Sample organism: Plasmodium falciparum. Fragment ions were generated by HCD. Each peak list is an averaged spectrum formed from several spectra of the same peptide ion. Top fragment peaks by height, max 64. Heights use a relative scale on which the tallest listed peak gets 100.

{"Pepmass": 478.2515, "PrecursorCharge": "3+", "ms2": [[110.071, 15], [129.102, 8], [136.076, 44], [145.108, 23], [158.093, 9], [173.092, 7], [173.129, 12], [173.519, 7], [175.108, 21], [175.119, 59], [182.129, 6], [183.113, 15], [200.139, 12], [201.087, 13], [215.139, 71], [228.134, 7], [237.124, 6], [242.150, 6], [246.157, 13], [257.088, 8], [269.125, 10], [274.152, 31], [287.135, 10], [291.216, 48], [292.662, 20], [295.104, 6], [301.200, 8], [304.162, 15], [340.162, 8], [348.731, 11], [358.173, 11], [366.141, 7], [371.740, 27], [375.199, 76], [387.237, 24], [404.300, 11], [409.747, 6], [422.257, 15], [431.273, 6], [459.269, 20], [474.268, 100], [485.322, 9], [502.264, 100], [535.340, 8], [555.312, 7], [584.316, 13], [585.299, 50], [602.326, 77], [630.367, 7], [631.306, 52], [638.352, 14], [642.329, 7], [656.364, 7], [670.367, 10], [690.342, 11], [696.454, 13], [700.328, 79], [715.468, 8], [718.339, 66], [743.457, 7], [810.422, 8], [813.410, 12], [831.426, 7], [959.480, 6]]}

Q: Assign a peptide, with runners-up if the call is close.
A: {"(+144.10)-ELDESLQVAER": "99%"}

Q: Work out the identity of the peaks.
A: [(145.108, "intact tag"), (158.093, "y1-NH3"), (173.092, "AE-CO internal"), (175.119, "y1"), (200.139, "QV-CO internal"), (201.087, "AE internal"), (228.134, "QV internal"), (242.150, "LQ internal"), (246.157, "a1"), (274.152, "b1"), (287.135, "y2-NH3"), (292.662, "y5-H2O++"), (304.162, "y2"), (358.173, "y3-NH3"), (375.199, "y3"), (387.237, "b2"), (474.268, "y4"), (502.264, "b3"), (584.316, "y5-H2O"), (585.299, "y5-NH3"), (602.326, "y5"), (631.306, "b4"), (690.342, "a5"), (700.328, "b5-H2O"), (718.339, "b5"), (813.410, "b6-H2O"), (831.426, "b6"), (959.480, "b7")]

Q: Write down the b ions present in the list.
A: b1, b2, b3, b4, b5, b6 and b7.

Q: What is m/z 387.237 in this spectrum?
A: The annotation at m/z 387.237 is b2, which stands for the first 2 residues (EL), charge 1+.

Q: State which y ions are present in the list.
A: y1, y2, y3, y4 and y5.